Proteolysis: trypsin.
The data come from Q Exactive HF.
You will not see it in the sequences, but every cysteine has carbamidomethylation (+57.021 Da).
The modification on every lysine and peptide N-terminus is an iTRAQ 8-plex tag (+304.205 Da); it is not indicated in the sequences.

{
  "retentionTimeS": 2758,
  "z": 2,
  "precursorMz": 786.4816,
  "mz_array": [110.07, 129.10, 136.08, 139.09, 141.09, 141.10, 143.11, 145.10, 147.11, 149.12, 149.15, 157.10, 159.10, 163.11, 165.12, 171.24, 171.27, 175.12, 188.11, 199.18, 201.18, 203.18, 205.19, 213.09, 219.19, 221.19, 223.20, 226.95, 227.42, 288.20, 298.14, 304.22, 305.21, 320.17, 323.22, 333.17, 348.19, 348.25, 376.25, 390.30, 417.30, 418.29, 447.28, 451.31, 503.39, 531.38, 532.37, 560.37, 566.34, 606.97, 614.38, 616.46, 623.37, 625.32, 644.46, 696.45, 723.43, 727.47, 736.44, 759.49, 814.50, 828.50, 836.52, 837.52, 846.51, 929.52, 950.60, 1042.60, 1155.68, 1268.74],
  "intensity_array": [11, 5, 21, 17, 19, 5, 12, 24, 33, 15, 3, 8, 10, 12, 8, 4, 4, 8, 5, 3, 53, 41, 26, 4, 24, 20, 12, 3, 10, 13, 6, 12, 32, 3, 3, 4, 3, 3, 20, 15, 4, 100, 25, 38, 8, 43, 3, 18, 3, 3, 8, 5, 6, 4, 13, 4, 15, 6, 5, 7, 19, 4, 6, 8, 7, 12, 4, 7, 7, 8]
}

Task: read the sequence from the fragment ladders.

The precursor has m/z 786.4816 and charge 2+, which gives a neutral mass of 1570.949 Da.

With water plus a proton (19.018) as the starting point, the y ladder from the C-terminus reads:
y1 451.31: +432.29 = K(+304.21)
y2 566.34: +115.03 = D
y3 623.37: +57.03 = G
y4 736.44: +113.07 = L/I
Delta (MH+ - last y): 835.52 = a stretch of undetermined residues

b-ion series, N-terminus onward, starting at 1.007 (a proton):
b1 376.25: +375.24 = A with the terminal +304.21
b2 447.28: +71.03 = A
b3 560.37: +113.09 = L/I
b4 723.43: +163.06 = Y
b5 836.52: +113.09 = L/I

It matches AALYIIGDK, which is 1570.954 Da by calculation. Note that the steps do not separate L from I.

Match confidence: firm
Peak assignments: {"y1": 451.31, "cleaved tag": 305.21, "b2": 447.28, "Y immonium": 136.08, "b1": 376.25, "b3": 560.37, "b4": 723.43, "b5": 836.52, "y3": 623.37, "y4": 736.44, "a1": 348.25, "a3": 532.37, "y2": 566.34}
Probable second peptide in the scan: ILIDSIYK (2+), giving b2 531.38, y2 614.38, b3 644.46, b4 759.49, b5 846.51, y5 929.52, y6 1042.60, y7 1155.68